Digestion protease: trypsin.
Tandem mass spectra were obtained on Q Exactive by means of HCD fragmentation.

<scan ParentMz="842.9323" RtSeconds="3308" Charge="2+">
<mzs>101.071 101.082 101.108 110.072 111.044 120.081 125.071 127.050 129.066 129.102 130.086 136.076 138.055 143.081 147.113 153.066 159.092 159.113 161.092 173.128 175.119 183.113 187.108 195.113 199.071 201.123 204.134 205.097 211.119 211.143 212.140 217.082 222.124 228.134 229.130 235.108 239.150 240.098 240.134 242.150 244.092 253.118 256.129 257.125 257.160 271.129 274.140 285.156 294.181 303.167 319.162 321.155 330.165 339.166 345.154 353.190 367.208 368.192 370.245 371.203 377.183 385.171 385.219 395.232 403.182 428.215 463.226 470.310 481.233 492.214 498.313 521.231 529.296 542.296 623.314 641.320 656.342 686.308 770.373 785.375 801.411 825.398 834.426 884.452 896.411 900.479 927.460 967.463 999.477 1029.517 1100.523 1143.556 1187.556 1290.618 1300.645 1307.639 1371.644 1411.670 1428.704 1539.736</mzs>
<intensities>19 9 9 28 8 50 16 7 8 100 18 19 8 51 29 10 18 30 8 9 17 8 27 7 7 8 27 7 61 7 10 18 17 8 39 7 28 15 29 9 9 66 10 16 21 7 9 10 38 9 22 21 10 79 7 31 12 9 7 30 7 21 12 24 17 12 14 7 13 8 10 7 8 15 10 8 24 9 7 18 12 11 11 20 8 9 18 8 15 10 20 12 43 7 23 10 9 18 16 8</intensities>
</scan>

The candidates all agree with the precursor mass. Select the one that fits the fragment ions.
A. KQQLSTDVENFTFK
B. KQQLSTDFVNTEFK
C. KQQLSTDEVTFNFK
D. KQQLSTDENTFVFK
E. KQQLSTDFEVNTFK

Candidate A: KQQLSTDVENFTFK. Matches among the b and y ions: 19 for A, 12 for B, 14 for C, 12 for D and 14 for E.

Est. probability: 0.99
Fragment assignments:
- y1, 147.113
- y2, 294.181
- y3, 395.232
- y4, 542.296
- y5, 656.342
- y6, 785.375
- y7, 884.452
- y8, 999.477
- y9, 1100.523
- y10, 1187.556
- y11, 1300.645
- y12, 1428.704
- b2, 257.160
- b3, 385.219
- b7, 801.411
- b8, 900.479
- b9, 1029.517
- b10, 1143.556
- b11, 1290.618
- y1-H2O, 129.102
- y1-NH3, 130.086
- y12-NH3, 1411.670
- y13-NH3, 1539.736
- y13-NH3²⁺, 770.373
- b2-H2O, 239.150
- b2-NH3, 240.134
- b3-H2O, 367.208
- b3-NH3, 368.192
- a1, 101.108
- parent-NH3²⁺, 834.426
- int(STDV), 403.182
- Imm-Q, 101.071
- Imm-F, 120.081